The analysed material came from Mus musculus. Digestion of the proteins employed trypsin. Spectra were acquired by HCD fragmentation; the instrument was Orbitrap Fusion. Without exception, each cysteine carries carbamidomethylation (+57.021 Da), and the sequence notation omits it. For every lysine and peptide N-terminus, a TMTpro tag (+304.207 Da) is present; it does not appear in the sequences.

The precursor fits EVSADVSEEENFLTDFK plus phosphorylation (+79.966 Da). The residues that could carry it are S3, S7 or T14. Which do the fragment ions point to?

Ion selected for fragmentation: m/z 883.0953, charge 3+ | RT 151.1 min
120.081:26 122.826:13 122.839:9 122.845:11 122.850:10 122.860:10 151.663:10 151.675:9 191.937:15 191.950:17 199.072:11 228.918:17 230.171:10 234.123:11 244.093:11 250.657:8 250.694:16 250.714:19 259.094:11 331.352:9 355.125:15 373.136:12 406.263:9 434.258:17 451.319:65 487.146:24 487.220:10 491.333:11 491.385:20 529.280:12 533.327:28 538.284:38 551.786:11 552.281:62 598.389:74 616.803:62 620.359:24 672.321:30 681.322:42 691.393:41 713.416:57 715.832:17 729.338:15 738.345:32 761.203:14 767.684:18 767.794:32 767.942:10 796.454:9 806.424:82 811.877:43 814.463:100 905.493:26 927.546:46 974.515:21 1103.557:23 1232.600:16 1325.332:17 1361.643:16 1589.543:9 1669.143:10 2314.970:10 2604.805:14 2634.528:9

The modified site is S7, giving EVSADVS[Phospho]EEENFLTDFK. A fit to b4 at 691.393, b5 at 806.424 and b6 at 905.493 is obtained with S7 and not with S3. When tested against y4 at 814.463 and y5 at 927.546, the placement at S7 holds and the placement at T14 does not.

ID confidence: 0.99
Explained peaks:
imm(F) 120.08
int. EN 244.09
int. EE 259.09
int. EEN-H2O 355.13
int. EEN 373.14
a1 406.26
b1 434.26
y1 451.32
b2 533.33
y2 598.39
b3 620.36
b4 691.39
y3 713.42
y4-H2O 796.45
b5 806.42
y4 814.46
b6 905.49
y5 927.55
b7-H3PO4 974.52
b8-H3PO4 1103.56
b9-H3PO4 1232.60
b10-H3PO4 1361.64